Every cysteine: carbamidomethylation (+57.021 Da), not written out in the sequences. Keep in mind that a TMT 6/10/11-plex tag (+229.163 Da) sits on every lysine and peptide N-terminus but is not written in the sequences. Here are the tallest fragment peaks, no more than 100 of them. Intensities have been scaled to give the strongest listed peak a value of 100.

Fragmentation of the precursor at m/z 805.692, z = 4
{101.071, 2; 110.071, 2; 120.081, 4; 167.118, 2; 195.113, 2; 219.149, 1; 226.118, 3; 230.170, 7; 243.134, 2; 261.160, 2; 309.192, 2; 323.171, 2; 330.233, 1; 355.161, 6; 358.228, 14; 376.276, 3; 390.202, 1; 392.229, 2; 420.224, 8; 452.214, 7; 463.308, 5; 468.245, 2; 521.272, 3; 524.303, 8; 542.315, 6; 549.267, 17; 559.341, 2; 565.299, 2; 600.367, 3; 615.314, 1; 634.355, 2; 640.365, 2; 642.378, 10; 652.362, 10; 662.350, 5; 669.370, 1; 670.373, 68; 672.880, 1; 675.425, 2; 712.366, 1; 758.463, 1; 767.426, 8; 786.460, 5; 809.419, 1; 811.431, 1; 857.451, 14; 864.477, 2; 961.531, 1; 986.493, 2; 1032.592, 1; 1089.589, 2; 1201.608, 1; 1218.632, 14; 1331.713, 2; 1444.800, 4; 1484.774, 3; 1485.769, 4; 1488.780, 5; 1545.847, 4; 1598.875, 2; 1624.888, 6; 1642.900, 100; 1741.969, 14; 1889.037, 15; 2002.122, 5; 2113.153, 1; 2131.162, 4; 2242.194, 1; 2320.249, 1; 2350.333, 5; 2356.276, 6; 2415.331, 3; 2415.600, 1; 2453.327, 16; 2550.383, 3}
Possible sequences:
- QPSQPPPQEIFVPTTKEPCHSK 99%
Modified residues: only the fixed ones
Chemical formula: C136[13C]12H234N33[15N]3O41S
Monoisotopic mass: 3218.7367 Da
Intensity explained: 90%
Bond coverage: 18 of 21
Source protein: Small proline-rich protein 3 (SPRR3, Q9UBC9)
Residues: 23-44
Organism: Homo sapiens
Neutral mass: 3218.739 Da
Residues the ladder does not order: P2-S3, T15-K16, P18-C19
Fragment assignments: 376.276 = y1, 463.308 = y2, 600.367 = y3, 857.451 = y5, 986.493 = y6, 1444.800 = y8, 1545.847 = y9, 1642.900 = y10, 1741.969 = y11, 1889.037 = y12, 2002.122 = y13, 2131.162 = y14, 2356.276 = y16, 2453.327 = y17, 2550.383 = y18, 358.228 = b1, 542.315 = b3, 670.373 = b4, 767.426 = b5, 864.477 = b6, 961.531 = b7, 1089.589 = b8, 1218.632 = b9, 1331.713 = b10, 420.224 = y5-H2O++, 1624.888 = y10-H2O, 2113.153 = y14-H2O, 2242.194 = y15-NH3, 524.303 = b3-H2O, 652.362 = b4-H2O, 1201.608 = b9-NH3, 330.233 = a1, 642.378 = a4, 167.118 = internal PP-CO, 195.113 = internal PP, 226.118 = internal QP, 243.134 = internal EI, 261.160 = internal IF, 323.171 = internal QPP, 355.161 = internal PQE, 390.202 = internal EIF, 452.214 = internal PPQE, 468.245 = internal PQEI, 549.267 = internal PPPQE, 565.299 = internal PPQEI, 615.314 = internal PQEIF, 662.350 = internal PPPQEI, 712.366 = internal PPQEIF, 786.460 = internal PTTKE, 101.071 = Imm-Q, 110.071 = Imm-H, 120.081 = Imm-F, 230.170 = intact tag

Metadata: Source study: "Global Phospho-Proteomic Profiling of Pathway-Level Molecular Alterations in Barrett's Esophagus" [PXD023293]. This sample is of Homo sapiens origin. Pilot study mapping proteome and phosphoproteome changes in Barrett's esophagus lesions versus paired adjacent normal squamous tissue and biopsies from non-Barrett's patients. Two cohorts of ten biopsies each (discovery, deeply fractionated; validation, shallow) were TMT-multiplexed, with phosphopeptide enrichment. The sample: material: esophageal biopsy; multiplexed: Barrett's esophagus, paired adjacent normal and non-Barrett's control biopsies. Digestion enzyme: trypsin. Instrument used: Q Exactive HF-X. These are deconvoluted peaks, so an ion of higher charge, the precursor included, can appear at its 1+ m/z.